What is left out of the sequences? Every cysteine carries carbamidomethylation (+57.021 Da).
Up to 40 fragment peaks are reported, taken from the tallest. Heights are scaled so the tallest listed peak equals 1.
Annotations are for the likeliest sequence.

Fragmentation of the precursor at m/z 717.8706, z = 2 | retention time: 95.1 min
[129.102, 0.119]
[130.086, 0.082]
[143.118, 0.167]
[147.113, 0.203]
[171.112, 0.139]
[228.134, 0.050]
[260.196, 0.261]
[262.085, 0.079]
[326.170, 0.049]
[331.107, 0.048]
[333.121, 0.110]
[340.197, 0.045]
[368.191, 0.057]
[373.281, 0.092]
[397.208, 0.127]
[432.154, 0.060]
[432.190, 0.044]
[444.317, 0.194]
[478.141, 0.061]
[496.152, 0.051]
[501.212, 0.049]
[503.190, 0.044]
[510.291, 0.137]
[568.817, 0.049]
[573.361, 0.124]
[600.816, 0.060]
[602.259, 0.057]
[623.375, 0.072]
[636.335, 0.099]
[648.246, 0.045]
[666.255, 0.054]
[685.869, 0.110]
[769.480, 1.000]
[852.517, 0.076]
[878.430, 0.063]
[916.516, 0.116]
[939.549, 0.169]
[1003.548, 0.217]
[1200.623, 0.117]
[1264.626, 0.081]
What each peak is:
| m/z | ion |
|---|---|
| 129.102 | y1-H2O |
| 130.086 | y1-NH3 |
| 143.118 | a2 |
| 147.113 | y1 |
| 171.112 | b2 |
| 228.134 | b3 |
| 260.196 | y2 |
| 262.085 | int. GGM[Oxidation] |
| 326.170 | int. PVE |
| 333.121 | int. AGGM[Oxidation] |
| 368.191 | b5-CH4SO |
| 373.281 | y3 |
| 397.208 | int. PVEA |
| 432.190 | b5 |
| 444.317 | y4 |
| 501.212 | b6-H2O |
| 510.291 | int. PVEAI |
| 573.361 | y5 |
| 602.259 | b7-CH4SO |
| 623.375 | int. PVEAIL |
| 648.246 | b7-H2O |
| 666.255 | b7 |
| 685.869 | precursor-CH4SO²⁺ |
| 769.480 | y7 |
| 852.517 | y8-CH4SO |
| 916.516 | y8 |
| 939.549 | y9-CH4SO |
| 1003.548 | y9 |
| 1200.623 | y12-CH4SO |
| 1264.626 | y12 |
Leading candidate: VAGGM[Oxidation]SM[Oxidation]PVEAILK (very strong)
PTMs: oxidation on M5 and oxidation on M7
Formula: C61H107N15O20S2
Cleavages seen: 10 of 13
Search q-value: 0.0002

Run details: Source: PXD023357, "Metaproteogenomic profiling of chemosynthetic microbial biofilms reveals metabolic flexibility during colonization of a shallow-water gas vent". Experimental condition: organism: microbial mat metagenome (Epsilon- and Gammaproteobacteria); material: filamentous microbial biofilm; setting: shallow-water marine gas vent, about 3 m depth; extract: total protein, Laemmli buffer and urea, in-gel trypsin digest; method: label-free nanoLC-MS/MS, C18, Q Exactive HF, data-dependent acquisition. Digestion: trypsin.